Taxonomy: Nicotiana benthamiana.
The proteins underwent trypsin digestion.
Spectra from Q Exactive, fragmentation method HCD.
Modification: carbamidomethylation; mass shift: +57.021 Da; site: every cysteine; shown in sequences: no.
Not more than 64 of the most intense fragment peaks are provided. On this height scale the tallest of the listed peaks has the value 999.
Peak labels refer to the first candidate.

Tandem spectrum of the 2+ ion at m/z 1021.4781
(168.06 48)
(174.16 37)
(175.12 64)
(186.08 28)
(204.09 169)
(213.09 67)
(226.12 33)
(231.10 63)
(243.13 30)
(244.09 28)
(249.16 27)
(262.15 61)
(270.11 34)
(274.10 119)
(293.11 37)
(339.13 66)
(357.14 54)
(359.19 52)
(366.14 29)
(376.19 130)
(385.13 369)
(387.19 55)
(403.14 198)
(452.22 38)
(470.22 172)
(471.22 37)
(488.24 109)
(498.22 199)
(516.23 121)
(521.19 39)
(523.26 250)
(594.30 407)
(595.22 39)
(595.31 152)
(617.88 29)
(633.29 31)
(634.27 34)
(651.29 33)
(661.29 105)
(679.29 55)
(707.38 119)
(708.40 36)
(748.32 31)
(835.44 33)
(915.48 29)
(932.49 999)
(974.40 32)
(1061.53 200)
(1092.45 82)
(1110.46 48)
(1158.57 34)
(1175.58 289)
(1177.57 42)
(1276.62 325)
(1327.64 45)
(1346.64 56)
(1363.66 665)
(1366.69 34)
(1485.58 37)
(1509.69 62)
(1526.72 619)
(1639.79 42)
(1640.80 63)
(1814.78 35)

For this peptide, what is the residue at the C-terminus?
Arginine (R).

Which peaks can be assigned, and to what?
y(1) +R: 175.12
y(2) +S: 262.15
y(3) +N: 376.19
y(4) +F: 523.26
y(5) +A: 594.30
y(6) +I: 707.38
y(7) +Q: 835.44
y(8) +P: 932.49
y(9) +E: 1061.53
y(10) +N: 1175.58
y(11) +T: 1276.62
y(12) +S: 1363.66
y(13) +Y: 1526.72
y(14) +I: 1639.79
b(2) +ET: 231.10
b(4) +GD: 403.14
b(5) +I: 516.23
b(6) +Y: 679.29
b(10): 1110.46
y(12)-NH3: 1346.64
y(13)-NH3: 1509.69
b(2)-H2O: 213.09
b(3)-H2O: 270.11
b(4)-H2O: 385.13
b(5)-H2O: 498.22
b(6)-H2O: 661.29
b(7)-H2O: 748.32
b(10)-H2O: 1092.45
a(5): 488.24
a(6): 651.29
PQ internal: 226.12
NE internal: 244.09
TGD internal: 274.10
TGDI internal: 387.19
y(14) M+1: 1640.80

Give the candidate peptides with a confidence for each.
ETGDIYSTNEPQIAFNSR [near certain]

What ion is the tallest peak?
m/z 932.49 is y(8): the last 8 residues (PQIAFNSR), charge 1+.

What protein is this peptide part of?
Probable 26S proteasome non-ATPase regulatory subunit 3 (21D7, P93768, Nicotiana tabacum), residues 418 to 435 (other genes whose proteins hold it: 5).